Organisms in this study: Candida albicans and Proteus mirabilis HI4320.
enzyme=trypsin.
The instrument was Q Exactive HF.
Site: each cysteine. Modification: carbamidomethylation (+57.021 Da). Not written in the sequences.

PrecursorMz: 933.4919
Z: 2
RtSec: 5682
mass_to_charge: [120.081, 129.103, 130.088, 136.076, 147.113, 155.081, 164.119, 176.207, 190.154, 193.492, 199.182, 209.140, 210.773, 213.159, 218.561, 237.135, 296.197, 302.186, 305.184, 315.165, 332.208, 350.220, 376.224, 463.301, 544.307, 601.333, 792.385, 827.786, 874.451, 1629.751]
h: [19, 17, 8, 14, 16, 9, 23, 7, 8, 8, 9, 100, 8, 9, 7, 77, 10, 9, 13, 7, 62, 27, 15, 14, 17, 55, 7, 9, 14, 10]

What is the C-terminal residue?
Lysine (K).

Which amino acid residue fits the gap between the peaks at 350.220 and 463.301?
The interval measures 113.081 and matches leucine or isoleucine (L/I), residue mass 113.084.

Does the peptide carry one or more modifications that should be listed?
No, none to report.

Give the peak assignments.
a_2 209.140, b_2 237.135, b_3-H2O 332.208, y_7 601.333, b_3 350.220, y_6 544.307, y_1-H2O 129.103, y_1 147.113, y_4 376.224, y_9 874.451, b_4 463.301, y_3 305.184, int. VL 213.159, int. GP 155.081, y_1-NH3 130.088

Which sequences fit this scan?
HVLLADETICIGPAASAK, near certain

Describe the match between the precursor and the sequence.
A theoretical m/z of 933.4931 puts the error at -1.3 ppm.

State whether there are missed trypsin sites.
Count: 0.